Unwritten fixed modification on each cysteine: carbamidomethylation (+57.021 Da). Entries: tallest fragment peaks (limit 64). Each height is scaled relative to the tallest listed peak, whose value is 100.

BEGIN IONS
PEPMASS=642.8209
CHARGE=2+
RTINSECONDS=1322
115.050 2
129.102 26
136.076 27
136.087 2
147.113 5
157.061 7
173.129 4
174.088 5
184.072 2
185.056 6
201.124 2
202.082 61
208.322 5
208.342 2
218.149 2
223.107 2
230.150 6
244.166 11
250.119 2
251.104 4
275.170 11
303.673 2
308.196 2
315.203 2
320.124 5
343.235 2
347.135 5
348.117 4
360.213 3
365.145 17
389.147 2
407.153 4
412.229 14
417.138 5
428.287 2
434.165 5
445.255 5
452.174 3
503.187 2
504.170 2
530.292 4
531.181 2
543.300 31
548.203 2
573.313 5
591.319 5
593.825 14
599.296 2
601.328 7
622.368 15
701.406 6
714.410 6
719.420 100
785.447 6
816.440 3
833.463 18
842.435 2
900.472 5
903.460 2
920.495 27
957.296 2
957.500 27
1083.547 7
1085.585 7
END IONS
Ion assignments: 129.102 [y1-H2O] | 136.076 [immonium Y] | 147.113 [y1] | 174.088 [a2] | 184.072 [b2-H2O] | 185.056 [b2-NH3] | 201.124 [y2-NH3] | 202.082 [b2] | 218.149 [y2] | 223.107 [int YS-CO] | 251.104 [int YS] | 275.170 [y3] | 308.196 [int PPI] | 347.135 [b3-H2O] | 348.117 [b3-NH3] | 360.213 [y7^2] | 365.145 [b3] | 412.229 [y4] | 434.165 [b4-H2O] | 445.255 [int PPIH] | 452.174 [b4] | 548.203 [b5-H2O] | 573.313 [int PPIHGA] | 599.296 [y11^2] | 622.368 [y6] | 719.420 [y7] | 816.440 [y8-NH3] | 833.463 [y8] | 903.460 [y9-NH3] | 920.495 [y9] | 1083.547 [y10]
Peptide call: SNYSNPPIHGAK (confidence 0.99)
PTMs: none
Precursor error: +1.1 ppm
Intensity explained: 67%
Backbone bonds with an ion: 10 of 11
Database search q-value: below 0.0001
Observed mass: 1283.627 Da
Order not fixed by the main ion series: P7-I8
Another precursor seems to contribute: VTKGDALAAGSAPK, 2+, precursor 643.36. Ions: 244.166 [y2] | 315.203 [y3] | 530.292 [y6] | 601.328 [y7] | 714.410 [y8] | 785.447 [y9] | 900.472 [y10] | 957.500 [y11]

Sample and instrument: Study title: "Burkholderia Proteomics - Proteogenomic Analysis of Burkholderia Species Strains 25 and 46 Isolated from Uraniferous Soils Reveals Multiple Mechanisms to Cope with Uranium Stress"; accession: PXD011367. organism=Burkholderia sp. H5.7(2011). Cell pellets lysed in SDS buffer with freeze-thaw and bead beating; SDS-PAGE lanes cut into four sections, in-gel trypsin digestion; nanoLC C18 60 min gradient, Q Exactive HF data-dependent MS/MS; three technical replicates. Conditions of this sample: strain: SRS-46; genome: SAMN08567954; material: cells; treatment: uranyl nitrate; dose: 1000 µM uranium; time: 1 day; medium: 4 M medium with 0.04% yeast extract. The protease here was trypsin.